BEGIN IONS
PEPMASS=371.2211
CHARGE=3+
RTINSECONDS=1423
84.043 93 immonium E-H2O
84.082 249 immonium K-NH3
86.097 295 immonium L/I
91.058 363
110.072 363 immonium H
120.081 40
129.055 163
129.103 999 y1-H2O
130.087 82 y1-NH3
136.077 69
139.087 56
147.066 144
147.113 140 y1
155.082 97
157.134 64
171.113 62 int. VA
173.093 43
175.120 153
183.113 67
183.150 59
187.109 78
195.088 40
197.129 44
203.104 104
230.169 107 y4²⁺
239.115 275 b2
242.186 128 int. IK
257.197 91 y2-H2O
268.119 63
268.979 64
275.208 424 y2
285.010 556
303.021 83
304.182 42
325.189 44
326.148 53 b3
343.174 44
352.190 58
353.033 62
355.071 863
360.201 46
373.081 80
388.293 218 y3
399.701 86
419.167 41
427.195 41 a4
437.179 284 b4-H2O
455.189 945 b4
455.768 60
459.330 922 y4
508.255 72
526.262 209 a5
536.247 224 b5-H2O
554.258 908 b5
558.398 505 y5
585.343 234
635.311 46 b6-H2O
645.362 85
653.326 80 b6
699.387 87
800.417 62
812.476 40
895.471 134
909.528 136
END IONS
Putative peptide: HTSEVVAIKK, 0.99
Modifications: none | Elemental formula: C49H86N14O15 | Calculated mass: 1110.6397 Da | Share of listed intensity explained: 63% | Cleavages seen: 8 of 9 | Organism: Homo sapiens | Order not shown by the fragments: H1-T2

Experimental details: Sampled organism(s): Homo sapiens. Conditions of this sample: extract: MHC class I immunoprecipitated peptides. Digestion: none; peptides measured without protease treatment. Mass spectrometer: orbitrap.